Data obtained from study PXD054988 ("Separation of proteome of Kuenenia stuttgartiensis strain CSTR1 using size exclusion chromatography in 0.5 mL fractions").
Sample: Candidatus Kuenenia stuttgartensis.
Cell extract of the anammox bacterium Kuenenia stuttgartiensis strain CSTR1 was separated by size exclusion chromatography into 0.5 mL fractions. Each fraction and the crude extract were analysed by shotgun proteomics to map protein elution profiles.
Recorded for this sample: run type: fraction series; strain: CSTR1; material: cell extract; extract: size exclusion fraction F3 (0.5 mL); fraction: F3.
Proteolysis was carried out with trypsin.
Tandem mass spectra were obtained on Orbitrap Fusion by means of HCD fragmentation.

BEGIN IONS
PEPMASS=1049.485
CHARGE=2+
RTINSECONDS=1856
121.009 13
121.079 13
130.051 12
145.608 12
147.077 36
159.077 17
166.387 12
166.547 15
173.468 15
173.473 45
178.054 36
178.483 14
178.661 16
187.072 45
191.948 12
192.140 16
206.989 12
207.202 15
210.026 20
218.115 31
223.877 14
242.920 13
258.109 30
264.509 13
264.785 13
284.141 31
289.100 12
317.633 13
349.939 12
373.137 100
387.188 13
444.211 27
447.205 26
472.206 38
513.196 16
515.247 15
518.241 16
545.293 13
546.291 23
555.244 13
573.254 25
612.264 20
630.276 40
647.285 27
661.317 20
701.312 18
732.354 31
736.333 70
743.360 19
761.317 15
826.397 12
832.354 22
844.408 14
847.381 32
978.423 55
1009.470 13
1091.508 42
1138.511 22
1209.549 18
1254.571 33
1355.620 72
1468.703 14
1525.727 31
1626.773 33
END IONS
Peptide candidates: {"DAADVTGITYIMDADKAEAQ": "secure, 99%"}
Intensity explained: 57%; Bonds covered: 16 of 19; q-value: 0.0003; From protein: Glutamate synthase (NADPH) large chain (KsCSTR_24380, Q1Q3W5); Organism: Kuenenia stuttgartiensis; Measured neutral mass: 2096.955 Da; Termini: one end was not made by the enzyme; Residues the ladder does not order: D1-A2, K16-E18
Assigned peaks:
y1-NH3+: 130.051
y1+: 147.077
a2+: 159.077
b2+: 187.072
y2+: 218.115
b3+: 258.109
b4+: 373.137
ADVT internal: 387.188
a5+: 444.211
b5+: 472.206
y5+: 546.291
b6-H2O+: 555.244
b6+: 573.254
b7-H2O+: 612.264
b7+: 630.276
y6+: 661.317
y7+: 732.354
b8+: 743.360
b9-H2O+: 826.397
b9+: 844.408
y8+: 847.381
y9+: 978.423
y10+: 1091.508
y11+: 1254.571
y12+: 1355.620
y13+: 1468.703
y14+: 1525.727
y15+: 1626.773